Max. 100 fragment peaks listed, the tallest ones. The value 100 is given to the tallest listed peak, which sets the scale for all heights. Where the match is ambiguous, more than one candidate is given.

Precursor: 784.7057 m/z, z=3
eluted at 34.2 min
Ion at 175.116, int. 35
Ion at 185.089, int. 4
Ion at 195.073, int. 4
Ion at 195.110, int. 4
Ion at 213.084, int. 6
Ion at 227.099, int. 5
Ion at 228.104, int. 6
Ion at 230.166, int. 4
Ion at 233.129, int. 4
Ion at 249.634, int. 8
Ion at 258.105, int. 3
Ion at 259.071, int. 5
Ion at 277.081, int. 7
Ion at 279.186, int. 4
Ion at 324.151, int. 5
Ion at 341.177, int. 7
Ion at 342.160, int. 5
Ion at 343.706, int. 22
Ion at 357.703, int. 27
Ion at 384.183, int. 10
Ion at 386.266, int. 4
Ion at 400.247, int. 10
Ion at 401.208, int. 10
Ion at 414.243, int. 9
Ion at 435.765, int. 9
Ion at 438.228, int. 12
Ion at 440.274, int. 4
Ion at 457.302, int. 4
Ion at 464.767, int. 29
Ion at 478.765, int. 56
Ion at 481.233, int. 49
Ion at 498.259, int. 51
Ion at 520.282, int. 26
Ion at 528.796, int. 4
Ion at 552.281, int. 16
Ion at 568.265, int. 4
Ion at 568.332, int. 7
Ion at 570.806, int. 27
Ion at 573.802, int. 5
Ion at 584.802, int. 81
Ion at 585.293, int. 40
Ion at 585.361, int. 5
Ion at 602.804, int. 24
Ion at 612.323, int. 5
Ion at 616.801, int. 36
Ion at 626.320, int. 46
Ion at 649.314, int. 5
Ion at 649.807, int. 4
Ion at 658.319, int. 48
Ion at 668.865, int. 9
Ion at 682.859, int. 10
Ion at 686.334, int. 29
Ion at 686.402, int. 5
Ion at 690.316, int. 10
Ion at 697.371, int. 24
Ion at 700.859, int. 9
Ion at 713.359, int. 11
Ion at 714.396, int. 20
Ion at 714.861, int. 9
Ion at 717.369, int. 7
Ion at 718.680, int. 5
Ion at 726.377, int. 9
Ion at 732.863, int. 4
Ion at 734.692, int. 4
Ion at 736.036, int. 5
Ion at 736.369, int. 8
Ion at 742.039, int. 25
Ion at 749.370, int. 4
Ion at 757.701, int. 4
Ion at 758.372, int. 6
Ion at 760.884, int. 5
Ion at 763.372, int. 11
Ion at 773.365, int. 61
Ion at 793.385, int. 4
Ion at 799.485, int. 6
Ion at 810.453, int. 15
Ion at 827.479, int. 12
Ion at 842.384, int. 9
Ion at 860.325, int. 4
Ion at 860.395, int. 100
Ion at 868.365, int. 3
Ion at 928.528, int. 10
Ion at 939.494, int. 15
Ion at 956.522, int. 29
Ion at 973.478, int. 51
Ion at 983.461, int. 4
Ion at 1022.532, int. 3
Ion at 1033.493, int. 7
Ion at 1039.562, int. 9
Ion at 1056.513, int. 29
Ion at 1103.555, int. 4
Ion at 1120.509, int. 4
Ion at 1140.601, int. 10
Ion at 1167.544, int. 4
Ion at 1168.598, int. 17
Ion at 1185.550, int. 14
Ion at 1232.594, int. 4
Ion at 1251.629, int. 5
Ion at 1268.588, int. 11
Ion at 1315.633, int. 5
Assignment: [TMT6plex]-RAQELEM[Oxidation]EM[Oxidation]LSSTSPPER
How sure: near certain
Modifications: a TMT 6/10/11-plex tag on the N-terminus, oxidation on M7 and oxidation on M9; Molecular formula: C93[13C]4H163N26[15N]O36S2; Theoretical neutral mass: 2351.1300 Da; Precursor mass error: -14.8 ppm; Matched intensity: 61%; Cleavages seen: 16 of 17; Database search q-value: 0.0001; Protein: D(2) dopamine receptor (Drd2, P61168); Residues the ladder does not order: P16-E17
Matched peaks:
y1	175.12
y3	401.21
y4	498.26
y4^2	249.63
y5	585.29
y6	686.33
y7	773.37
y8	860.40
y9	973.48
y10	1120.51
b1	386.27
b2	457.30
b3	585.36
b4	714.40
b4^2	357.70
b5	827.48
b5^2	414.24
b6	956.52
b6^2	478.77
b7	1103.56
b7^2	552.28
b8	1232.59
b8^2	616.80
b9^2	690.32
y3-17	384.18
y4-17	481.23
y5-17	568.27
y8-18	842.38
y10-64	1056.51
y11-64	1185.55
b2-17	440.27
b3-17	568.33
b4-17	697.37
b5-17	810.45
b6-17	939.49
b7-64	1039.56
b8-64	1168.60
b9-64	1315.63
a4	686.40
a5	799.49
a6	928.53
p-64^3	763.37
int SP	185.09
int PP	195.11
int PE	227.10
int QE	258.11
int EM[Oxidation]-18	259.07
int EM[Oxidation]	277.08
int PPE	324.15
whole tag	230.17

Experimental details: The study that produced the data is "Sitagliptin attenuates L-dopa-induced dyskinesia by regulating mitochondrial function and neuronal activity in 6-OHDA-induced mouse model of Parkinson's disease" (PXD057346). The sample is from Mus musculus. The sample: run type: fraction series; material: striatum; mixed conditions: vehicle + L-dopa and sitagliptin + L-dopa; fraction: fraction 01. The protease here was trypsin. Spectra were recorded on Orbitrap Exploris 240 using HCD fragmentation.